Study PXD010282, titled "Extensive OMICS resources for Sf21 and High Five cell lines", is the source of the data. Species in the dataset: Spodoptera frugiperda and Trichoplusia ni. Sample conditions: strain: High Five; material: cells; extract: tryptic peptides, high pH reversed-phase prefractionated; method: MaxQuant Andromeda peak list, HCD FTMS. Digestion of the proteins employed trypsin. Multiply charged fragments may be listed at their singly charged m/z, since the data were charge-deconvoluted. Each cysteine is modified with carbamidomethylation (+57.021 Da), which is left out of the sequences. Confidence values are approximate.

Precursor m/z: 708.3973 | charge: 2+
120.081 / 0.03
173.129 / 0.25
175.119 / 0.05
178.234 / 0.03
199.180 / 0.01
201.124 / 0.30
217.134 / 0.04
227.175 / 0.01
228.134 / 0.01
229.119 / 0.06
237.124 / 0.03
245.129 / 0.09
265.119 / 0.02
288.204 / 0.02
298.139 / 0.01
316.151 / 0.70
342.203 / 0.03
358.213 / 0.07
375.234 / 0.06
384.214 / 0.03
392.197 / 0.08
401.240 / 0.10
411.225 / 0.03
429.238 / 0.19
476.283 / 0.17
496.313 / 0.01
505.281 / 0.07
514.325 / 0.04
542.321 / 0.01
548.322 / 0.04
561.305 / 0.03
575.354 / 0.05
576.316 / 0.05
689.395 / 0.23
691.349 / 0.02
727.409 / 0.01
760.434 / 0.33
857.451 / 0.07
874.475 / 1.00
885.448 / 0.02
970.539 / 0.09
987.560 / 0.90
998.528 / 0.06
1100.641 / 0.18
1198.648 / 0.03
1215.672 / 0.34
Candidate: SLDILNANVTSLR - 0.99
Formula: C60H106N18O21
Error: +1.5 ppm
Intensity explained: 89%
Backbone bonds with an ion: 11 of 12
From protein: Peroxisomal membrane protein PEX14 (LOC113498995, A0A7E5W396)
Location: 132-144
Taxon: Trichoplusia ni
Neutral mass: 1414.780 Da
Residues the ladder does not order: S1-L2
What each peak is:
120.081 / 0.03 (none)
173.129 / 0.25 (a2)
175.119 / 0.05 (y1)
178.234 / 0.03 (none)
199.180 / 0.01 (int(IL-28))
201.124 / 0.30 (b2)
217.134 / 0.04 (none)
227.175 / 0.01 (int(IL))
228.134 / 0.01 (int(LN))
229.119 / 0.06 (int(LD))
237.124 / 0.03 (none)
245.129 / 0.09 (none)
265.119 / 0.02 (none)
288.204 / 0.02 (y2)
298.139 / 0.01 (b3-18)
316.151 / 0.70 (b3)
342.203 / 0.03 (int(LDI))
358.213 / 0.07 (y3-17)
375.234 / 0.06 (y3)
384.214 / 0.03 (none)
392.197 / 0.08 (none)
401.240 / 0.10 (a4)
411.225 / 0.03 (b4-18)
429.238 / 0.19 (b4)
476.283 / 0.17 (y4)
496.313 / 0.01 (none)
505.281 / 0.07 (none)
514.325 / 0.04 (a5)
542.321 / 0.01 (b5)
548.322 / 0.04 (none)
561.305 / 0.03 (none)
575.354 / 0.05 (y5)
576.316 / 0.05 (none)
689.395 / 0.23 (y6)
691.349 / 0.02 (none)
727.409 / 0.01 (b7)
760.434 / 0.33 (y7)
857.451 / 0.07 (y8-17)
874.475 / 1.00 (y8)
885.448 / 0.02 (none)
970.539 / 0.09 (y9-17)
987.560 / 0.90 (y9)
998.528 / 0.06 (none)
1100.641 / 0.18 (y10)
1198.648 / 0.03 (y11-17)
1215.672 / 0.34 (y11)